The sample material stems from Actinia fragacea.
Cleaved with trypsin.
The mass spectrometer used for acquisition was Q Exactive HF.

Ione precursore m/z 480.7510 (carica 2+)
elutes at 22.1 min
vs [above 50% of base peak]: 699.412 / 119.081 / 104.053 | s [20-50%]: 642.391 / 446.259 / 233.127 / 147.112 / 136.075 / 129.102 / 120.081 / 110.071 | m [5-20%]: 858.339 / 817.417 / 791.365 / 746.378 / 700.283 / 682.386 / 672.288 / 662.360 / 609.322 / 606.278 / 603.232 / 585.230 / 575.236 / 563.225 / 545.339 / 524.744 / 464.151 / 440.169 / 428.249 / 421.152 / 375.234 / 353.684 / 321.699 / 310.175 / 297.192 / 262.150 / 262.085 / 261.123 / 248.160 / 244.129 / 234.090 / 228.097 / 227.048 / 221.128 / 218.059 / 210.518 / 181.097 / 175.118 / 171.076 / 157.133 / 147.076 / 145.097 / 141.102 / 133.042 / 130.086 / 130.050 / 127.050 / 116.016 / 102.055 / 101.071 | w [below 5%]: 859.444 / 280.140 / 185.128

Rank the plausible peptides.
#1 TC(cam)GPGIISR: firm, 99%

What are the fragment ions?
133.042 immonium C(cam)
175.118 y1
234.090 a2
262.085 b2
262.150 y2
321.699 y6(2+)
375.234 y3
545.339 y5
642.391 y6
682.386 y7-NH3
699.412 y7
859.444 y8
Further peaks fit a co-eluting peptide: MPYC(cam)AAHYPTTK (3+, m/z 480.55): y1 147.112, y2 248.160, y4 446.259, y5 609.322, y6 746.378, y7 817.417